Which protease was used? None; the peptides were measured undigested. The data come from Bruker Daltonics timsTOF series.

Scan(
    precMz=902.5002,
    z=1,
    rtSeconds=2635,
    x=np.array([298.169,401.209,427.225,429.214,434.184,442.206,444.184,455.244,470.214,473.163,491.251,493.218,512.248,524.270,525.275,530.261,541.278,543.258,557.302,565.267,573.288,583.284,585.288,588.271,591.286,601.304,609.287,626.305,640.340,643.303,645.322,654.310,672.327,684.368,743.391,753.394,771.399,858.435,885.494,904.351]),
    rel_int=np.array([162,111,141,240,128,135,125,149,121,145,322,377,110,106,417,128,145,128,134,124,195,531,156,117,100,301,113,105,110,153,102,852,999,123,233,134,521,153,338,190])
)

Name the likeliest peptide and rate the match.
SPLMTAAVL
Confidence in the match: near certain, 99%

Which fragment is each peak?
b3 298.169, b4 429.214, b5 530.261, b6 601.304, b7 672.327, b8 771.399, b5-H2O 512.248, b6-H2O 583.284, b7-H2O 654.310, b8-H2O 753.394, prec-NH3 885.494

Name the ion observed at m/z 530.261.
m/z 530.261 is due to b5, that is, the first 5 residues (SPLMT), charge 1+.

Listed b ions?
b3, b4, b5, b6, b7 and b8.

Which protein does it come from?
Pyridoxal-dependent decarboxylase domain-containing protein 1 (PDXDC1, Q6P996), residues 460 to 468.

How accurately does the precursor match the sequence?
Theory gives m/z 902.5016; the error is then -1.5 ppm.